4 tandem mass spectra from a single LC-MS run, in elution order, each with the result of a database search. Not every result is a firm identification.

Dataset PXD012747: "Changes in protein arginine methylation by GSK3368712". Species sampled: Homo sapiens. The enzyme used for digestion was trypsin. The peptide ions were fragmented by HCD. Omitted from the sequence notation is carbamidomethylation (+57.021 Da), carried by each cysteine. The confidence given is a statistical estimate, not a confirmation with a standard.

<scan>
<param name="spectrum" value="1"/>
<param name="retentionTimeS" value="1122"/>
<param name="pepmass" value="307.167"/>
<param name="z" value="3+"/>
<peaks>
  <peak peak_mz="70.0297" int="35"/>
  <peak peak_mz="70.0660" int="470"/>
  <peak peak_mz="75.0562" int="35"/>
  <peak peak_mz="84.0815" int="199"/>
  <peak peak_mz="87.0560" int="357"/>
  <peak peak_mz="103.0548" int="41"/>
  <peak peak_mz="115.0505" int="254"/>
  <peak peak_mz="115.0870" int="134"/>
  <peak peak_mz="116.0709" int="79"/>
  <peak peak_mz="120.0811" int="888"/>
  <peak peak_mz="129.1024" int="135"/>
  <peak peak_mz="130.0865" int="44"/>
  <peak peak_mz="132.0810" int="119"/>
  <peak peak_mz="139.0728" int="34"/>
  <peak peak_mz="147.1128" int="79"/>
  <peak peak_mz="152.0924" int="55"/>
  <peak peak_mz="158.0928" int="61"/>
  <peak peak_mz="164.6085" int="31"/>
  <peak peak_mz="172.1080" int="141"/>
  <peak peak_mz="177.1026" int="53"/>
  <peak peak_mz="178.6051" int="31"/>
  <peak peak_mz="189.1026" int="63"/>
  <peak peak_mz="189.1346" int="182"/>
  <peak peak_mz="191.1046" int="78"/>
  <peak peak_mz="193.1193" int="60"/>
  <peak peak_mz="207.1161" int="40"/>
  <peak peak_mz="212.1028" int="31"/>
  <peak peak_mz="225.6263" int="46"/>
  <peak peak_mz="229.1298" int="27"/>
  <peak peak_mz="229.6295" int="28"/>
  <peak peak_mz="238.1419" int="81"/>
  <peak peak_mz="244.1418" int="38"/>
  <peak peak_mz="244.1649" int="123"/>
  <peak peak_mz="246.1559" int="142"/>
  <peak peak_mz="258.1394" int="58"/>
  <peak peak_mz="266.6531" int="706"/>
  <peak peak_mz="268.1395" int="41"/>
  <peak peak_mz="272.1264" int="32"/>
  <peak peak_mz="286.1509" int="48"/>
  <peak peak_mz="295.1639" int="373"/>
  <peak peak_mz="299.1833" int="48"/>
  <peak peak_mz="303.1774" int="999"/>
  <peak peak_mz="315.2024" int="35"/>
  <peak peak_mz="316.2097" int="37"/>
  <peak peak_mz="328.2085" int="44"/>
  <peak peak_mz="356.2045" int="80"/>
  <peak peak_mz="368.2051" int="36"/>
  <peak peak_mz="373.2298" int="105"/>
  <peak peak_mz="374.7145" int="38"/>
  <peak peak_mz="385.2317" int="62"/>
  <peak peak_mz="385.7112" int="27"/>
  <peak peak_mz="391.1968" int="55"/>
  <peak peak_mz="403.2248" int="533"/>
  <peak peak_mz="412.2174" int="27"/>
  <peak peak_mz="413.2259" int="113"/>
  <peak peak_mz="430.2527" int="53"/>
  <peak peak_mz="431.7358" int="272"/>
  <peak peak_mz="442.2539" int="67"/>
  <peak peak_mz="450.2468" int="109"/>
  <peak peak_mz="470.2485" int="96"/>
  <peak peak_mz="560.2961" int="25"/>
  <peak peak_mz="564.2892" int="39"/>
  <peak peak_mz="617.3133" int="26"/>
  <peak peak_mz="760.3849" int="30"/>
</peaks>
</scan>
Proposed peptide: unidentified
Measured neutral mass: 918.479 Da

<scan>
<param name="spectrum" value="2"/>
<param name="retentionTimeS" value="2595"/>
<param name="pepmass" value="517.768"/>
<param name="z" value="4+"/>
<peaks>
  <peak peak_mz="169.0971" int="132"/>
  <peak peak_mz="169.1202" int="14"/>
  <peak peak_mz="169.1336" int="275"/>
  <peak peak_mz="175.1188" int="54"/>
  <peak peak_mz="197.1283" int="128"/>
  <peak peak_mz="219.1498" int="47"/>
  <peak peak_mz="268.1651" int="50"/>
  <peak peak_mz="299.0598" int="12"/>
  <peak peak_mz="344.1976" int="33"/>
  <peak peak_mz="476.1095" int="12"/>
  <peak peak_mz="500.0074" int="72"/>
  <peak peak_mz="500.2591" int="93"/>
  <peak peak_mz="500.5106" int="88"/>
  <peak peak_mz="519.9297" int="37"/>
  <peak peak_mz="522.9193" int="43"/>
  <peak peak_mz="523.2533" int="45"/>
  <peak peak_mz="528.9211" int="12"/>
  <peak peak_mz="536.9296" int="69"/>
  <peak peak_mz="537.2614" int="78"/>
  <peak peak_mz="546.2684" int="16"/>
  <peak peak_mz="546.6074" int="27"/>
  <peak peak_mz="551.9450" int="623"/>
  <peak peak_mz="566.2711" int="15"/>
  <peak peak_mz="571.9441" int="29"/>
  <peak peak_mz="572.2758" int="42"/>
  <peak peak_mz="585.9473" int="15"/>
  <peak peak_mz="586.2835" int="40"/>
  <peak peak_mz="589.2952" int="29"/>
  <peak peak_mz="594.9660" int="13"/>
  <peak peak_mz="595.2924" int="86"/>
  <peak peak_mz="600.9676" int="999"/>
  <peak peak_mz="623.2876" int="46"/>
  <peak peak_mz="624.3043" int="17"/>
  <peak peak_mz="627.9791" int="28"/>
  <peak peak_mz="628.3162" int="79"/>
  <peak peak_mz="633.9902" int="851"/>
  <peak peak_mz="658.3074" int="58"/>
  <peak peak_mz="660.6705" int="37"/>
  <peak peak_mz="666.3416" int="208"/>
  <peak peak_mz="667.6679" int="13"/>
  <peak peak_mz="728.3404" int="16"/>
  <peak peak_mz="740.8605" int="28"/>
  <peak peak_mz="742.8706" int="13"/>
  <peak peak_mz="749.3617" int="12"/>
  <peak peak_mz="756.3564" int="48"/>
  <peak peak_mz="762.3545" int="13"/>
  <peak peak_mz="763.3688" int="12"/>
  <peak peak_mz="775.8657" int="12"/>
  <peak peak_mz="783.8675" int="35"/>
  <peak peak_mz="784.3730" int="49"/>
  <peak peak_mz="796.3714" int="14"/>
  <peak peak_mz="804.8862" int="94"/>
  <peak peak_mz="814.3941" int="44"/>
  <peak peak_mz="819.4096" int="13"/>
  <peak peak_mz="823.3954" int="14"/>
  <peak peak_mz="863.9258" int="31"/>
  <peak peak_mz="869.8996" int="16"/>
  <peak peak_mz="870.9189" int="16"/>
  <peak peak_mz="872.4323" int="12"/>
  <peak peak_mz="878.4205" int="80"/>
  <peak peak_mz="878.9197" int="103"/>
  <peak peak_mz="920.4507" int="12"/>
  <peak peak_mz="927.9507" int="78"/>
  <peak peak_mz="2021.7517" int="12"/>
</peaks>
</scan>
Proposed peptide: APVFPGR(+28.03)GSYSNR(+28.03)GNYNR (confidence 85%); else anything else (confidence 15%)
Chemical formula: C91H138N30O26
Monoisotopic mass: 2067.0399 Da
Measured neutral mass: 2067.043 Da
Interpreted peaks: y15+++ at 600.9676, y16+++ at 633.9902, y14+++ at 551.9450, int(PV-CO) at 169.1336, y17+++ at 666.3416, b2+ at 169.0971, int(PV) at 197.1283, y17++++ isotope at 500.2591, y17++++ 2nd isotope at 500.5106, y17++++ at 500.0074, y11++ at 658.3074, y1+ at 175.1188, b3+ at 268.1651, y5+ at 623.2876, y9++ at 586.2835, int(PVF) at 344.1976, y4+ at 566.2711

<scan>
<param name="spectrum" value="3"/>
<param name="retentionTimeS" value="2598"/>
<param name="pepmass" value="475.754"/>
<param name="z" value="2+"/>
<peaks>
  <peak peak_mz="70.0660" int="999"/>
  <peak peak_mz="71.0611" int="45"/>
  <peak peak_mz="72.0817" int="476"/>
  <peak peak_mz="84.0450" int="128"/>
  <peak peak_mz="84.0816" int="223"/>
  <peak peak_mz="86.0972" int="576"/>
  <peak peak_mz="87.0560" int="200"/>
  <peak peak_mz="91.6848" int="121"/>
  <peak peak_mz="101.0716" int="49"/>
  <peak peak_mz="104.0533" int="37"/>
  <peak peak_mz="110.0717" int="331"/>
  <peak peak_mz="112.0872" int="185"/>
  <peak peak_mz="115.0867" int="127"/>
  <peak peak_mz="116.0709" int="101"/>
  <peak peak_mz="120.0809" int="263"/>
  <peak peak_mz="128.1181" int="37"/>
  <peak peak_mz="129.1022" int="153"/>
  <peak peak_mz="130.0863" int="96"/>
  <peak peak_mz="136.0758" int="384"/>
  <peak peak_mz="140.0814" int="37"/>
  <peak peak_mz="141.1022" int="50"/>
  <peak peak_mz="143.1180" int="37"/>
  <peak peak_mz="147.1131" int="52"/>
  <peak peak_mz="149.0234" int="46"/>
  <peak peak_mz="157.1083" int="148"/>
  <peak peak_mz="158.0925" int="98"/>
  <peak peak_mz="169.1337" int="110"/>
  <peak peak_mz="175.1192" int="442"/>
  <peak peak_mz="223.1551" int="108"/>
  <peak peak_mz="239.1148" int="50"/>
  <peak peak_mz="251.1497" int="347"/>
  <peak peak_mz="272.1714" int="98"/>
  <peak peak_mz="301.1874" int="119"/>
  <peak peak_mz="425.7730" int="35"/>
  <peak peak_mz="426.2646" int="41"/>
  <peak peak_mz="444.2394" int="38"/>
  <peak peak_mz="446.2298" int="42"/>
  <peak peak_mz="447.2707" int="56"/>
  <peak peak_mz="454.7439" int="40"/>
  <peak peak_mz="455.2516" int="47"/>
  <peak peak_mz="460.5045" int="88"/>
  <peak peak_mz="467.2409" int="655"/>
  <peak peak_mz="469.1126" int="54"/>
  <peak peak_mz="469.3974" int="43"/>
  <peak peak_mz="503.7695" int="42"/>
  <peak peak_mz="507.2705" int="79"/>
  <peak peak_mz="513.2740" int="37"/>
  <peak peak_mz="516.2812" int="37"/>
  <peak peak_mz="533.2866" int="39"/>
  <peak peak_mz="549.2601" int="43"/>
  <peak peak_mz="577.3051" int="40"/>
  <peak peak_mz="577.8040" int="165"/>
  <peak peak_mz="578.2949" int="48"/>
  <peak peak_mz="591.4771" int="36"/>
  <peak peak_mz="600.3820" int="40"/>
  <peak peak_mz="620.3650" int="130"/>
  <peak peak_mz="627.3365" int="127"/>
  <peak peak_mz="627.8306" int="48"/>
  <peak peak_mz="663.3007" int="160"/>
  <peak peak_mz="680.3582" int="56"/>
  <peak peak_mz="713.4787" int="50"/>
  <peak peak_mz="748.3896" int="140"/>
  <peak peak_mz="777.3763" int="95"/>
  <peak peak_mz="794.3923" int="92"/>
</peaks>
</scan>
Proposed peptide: RNFMNIR (confidence 95%)
Chemical formula: C40H67N15O10S
Monoisotopic mass: 949.4916 Da
Measured neutral mass: 949.493 Da
Interpreted peaks: prec-NH3++ at 467.2409, L/I immonium at 86.0972, y1+ at 175.1192, F immonium at 120.0809, N immonium at 87.0560, R-NH3 immonium at 112.0872, b5+ at 663.3007, y1-H2O+ at 157.1083, y1-NH3+ at 158.0925, y6-NH3+ at 777.3763, y6+ at 794.3923, y5+ at 680.3582, b4+ at 549.2601, y4+ at 533.2866, M immonium at 104.0533

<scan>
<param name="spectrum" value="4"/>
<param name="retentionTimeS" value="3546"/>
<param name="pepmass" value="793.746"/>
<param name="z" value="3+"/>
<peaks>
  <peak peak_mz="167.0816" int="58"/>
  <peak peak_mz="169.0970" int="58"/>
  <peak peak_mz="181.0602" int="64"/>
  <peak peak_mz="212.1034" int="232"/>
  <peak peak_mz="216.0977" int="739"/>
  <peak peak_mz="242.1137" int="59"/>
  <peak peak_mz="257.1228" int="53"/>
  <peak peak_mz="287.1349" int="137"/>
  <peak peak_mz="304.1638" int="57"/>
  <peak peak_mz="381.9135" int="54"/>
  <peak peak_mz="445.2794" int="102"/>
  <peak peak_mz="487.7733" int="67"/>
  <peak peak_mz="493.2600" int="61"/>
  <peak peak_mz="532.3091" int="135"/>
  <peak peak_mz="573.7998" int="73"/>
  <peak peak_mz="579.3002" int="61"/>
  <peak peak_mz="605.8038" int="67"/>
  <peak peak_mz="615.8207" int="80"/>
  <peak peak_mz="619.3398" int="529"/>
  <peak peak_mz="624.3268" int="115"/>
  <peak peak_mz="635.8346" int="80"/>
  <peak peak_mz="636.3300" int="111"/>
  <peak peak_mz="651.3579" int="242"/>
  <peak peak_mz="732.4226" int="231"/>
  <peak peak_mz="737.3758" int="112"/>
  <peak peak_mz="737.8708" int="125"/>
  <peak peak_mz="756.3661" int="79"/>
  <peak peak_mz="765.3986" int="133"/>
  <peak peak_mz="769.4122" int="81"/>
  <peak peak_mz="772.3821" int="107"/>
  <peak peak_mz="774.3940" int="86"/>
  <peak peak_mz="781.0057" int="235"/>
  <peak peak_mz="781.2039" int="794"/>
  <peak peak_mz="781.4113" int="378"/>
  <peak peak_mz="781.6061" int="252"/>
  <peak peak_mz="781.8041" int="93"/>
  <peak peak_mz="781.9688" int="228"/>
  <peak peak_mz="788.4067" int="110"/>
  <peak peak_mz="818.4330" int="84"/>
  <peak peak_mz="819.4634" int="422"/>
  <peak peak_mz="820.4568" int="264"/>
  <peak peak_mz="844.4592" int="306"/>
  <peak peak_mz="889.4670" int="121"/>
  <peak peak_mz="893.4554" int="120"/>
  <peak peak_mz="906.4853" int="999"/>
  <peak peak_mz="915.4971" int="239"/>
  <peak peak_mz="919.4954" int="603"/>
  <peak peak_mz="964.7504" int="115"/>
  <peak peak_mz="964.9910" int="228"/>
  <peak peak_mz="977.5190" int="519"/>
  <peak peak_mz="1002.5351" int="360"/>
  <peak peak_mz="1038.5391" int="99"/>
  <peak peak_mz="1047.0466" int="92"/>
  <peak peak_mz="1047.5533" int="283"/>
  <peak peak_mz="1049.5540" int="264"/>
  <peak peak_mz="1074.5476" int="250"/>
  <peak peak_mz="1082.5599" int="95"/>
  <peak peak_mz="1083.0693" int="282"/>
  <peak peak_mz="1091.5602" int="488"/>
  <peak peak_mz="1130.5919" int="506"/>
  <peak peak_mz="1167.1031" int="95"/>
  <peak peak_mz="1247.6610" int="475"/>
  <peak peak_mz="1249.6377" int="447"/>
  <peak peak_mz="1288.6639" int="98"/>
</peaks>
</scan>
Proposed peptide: SQAPAR(+28.03)YSLQSANASSLSSGQLK (confidence 80%); else anything else (confidence 20%)
Measured neutral mass: 2378.216 Da
Interpreted peaks: y9+ at 906.4853, b2+ at 216.0977, y6+ at 619.3398, y10+ at 977.5190, b10+ at 1130.5919, y11+ at 1091.5602, y13+ at 1249.6377, y8+ at 819.4634, b9+ at 1002.5351, y11-NH3+ at 1074.5476, y7+ at 732.4226, b3+ at 287.1349, y5+ at 532.3091, b14++ isotope at 737.8708, b14++ at 737.3758, b12-NH3++ at 636.3300, b15-NH3++ at 772.3821, y4+ at 445.2794, y20-NH3++ at 1038.5391, b12+ at 1288.6639, y21++ at 1082.5599, y20++ at 1047.0466, b12-H2O++ at 635.8346, b9-NH3++ at 493.2600, int(AP) at 169.0970, int(ANA) at 257.1228